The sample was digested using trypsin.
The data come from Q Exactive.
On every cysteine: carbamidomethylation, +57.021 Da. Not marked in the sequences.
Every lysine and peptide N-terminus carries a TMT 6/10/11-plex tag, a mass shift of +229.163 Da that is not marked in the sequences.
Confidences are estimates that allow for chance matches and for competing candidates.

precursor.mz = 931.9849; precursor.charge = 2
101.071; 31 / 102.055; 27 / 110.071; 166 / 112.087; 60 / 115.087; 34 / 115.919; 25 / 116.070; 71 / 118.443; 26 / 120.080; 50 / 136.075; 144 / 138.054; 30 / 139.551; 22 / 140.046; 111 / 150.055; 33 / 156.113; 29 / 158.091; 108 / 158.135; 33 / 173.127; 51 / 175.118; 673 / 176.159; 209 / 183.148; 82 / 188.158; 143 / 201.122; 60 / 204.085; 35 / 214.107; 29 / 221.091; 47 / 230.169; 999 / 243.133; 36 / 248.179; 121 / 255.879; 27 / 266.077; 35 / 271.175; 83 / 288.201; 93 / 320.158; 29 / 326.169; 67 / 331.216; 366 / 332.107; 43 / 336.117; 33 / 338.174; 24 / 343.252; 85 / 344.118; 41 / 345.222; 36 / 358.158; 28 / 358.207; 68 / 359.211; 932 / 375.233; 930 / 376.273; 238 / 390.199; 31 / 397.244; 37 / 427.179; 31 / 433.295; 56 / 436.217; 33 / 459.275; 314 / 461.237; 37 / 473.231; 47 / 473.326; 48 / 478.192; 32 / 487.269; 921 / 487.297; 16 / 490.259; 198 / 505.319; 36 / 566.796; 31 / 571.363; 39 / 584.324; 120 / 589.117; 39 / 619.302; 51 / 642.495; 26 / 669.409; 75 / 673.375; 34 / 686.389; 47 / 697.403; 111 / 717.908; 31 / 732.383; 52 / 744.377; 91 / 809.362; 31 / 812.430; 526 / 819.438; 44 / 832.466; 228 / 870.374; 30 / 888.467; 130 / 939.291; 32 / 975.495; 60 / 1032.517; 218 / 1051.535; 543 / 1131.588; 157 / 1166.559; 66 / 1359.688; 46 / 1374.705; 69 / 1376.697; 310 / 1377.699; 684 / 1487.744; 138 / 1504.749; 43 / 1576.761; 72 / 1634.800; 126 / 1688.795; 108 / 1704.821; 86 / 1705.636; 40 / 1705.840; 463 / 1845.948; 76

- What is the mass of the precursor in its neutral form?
  The value is 1861.955 Da, the product of (m/z − 1.00728) and 2.

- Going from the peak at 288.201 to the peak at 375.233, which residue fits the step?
  A residue mass of 87.032, that of serine (S), matches the observed gap of 87.032.

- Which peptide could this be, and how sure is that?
  EQPIDYGVLEDSIR (0.99)

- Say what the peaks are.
  cleaved tag: 230.169
b1: 359.211
y3: 375.233
b2: 487.269
y1: 175.118
y9: 1051.535
b5: 812.430
a1: 331.216
a2: 459.275
y12: 1376.697
b7: 1032.517
y4: 490.259
b8: 1131.588
imm(Y): 136.075
y8: 888.467
b3: 584.324
b4: 697.403
y1-NH3: 158.091
y2: 288.201
y2-NH3: 271.175
a4: 669.409
y3-NH3: 358.207
int(PID): 326.169
y10: 1166.559
int(SI): 201.122
b6: 975.495
imm(R-NH3): 112.087
y6: 732.383
y5: 619.302
int(SI-CO): 173.127
y4-NH3: 473.231
int(YG): 221.091
y13: 1504.749
int(EDS): 332.107
int(LE): 243.133
int(DYG): 336.117
imm(Q): 101.071
int(YGV): 320.158
int(LED): 358.158
imm(E): 102.055

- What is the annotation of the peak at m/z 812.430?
  m/z 812.430, ion b5, the first 5 residues (EQPID), charge 1+.

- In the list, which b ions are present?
  b1, b2, b3, b4, b5, b6, b7 and b8.